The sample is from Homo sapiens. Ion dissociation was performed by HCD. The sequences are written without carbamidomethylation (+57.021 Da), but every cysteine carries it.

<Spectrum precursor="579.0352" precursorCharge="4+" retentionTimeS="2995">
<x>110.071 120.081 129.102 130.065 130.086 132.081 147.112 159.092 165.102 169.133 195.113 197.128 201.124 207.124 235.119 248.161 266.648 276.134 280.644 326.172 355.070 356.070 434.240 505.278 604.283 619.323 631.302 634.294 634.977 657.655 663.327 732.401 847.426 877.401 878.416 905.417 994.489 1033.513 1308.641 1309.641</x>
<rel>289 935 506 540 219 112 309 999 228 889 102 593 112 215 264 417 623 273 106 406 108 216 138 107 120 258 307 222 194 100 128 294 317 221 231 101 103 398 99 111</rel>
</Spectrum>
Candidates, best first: {"PVEPHGEMKFQWDLNAWTK": "very high"}
Calculated monoisotopic mass: 2312.1048 Da
Bond coverage: 13 of 18
Taxon: Homo sapiens
Order not shown by the fragments: P1-V2, P4-H5, G6-M8, F10-Q11
Fragment matches:
imm(W): 159.092
imm(F): 120.081
a2: 169.133
b2: 197.128
y1-H2O: 129.102
y2: 248.161
b3: 326.172
y8: 1033.513
y7: 847.426
y1: 147.112
y6: 732.401
imm(H): 110.071
internal FQ: 276.134
internal PH: 235.119
y5: 619.323
b8: 877.401
y1-NH3: 130.086
internal PH-CO: 207.124
y3: 434.240
y16+++: 663.327
y10 13C: 1309.641
y4: 505.278
b5++: 280.644
y16++: 994.489
y10: 1308.641